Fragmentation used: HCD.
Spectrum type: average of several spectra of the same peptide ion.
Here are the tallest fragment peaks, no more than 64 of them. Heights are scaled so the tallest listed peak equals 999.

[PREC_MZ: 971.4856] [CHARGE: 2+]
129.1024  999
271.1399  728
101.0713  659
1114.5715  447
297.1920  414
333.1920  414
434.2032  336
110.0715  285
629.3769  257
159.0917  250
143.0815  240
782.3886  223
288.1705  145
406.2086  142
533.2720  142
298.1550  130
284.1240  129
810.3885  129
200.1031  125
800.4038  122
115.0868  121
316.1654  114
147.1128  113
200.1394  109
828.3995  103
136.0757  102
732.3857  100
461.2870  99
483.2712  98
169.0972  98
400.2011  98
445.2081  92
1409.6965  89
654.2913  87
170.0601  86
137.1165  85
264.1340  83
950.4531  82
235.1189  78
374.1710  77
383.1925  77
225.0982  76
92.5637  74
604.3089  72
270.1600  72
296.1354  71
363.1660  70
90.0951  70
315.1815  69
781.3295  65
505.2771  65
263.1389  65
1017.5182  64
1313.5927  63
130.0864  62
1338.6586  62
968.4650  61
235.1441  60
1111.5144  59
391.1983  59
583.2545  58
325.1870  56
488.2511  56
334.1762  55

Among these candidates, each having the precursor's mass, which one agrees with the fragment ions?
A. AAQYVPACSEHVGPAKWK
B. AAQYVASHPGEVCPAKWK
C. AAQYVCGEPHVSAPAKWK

Result: B, AAQYVASHPGEVCPAKWK.

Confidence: high, 99%
Fragment annotation: 147.1128 y1 +K, 333.1920 y2 +W, 461.2870 y3 +K, 629.3769 y5 +PA, 732.3857 y6 +C, 1017.5182 y9 +GEV, 1114.5715 y10 +P, 1338.6586 y12 +SH, 1409.6965 y13 +A, 143.0815 b2 +AA, 271.1399 b3 +Q, 434.2032 b4 +Y, 533.2720 b5 +V, 604.3089 b6 +A, 828.3995 b8 +SH, 1111.5144 b11 +PGE, 1313.5927 b13 +VC, 129.1024 y1-H2O, 130.0864 y1-NH3, 315.1815 y2-H2O, 316.1654 y2-NH3, 810.3885 b8-H2O, 115.0868 a2, 406.2086 a4, 505.2771 a5, 800.4038 a8, 169.0972 internal PA, 200.1031 internal AQ, 200.1394 internal AK, 225.0982 internal SH, 235.1189 internal HP, 235.1441 internal YV-CO, 263.1389 internal YV, 284.1240 internal PGE, 296.1354 internal ASH, 297.1920 internal PAK, 334.1762 internal YVA, 363.1660 internal AQY, 383.1925 internal PGEV, 391.1983 internal QYV, 400.2011 internal CPAK, 483.2712 internal PAKW, 583.2545 internal PGEVCP, 101.0713 imm(Q), 110.0715 imm(H), 136.0757 imm(Y), 159.0917 imm(W)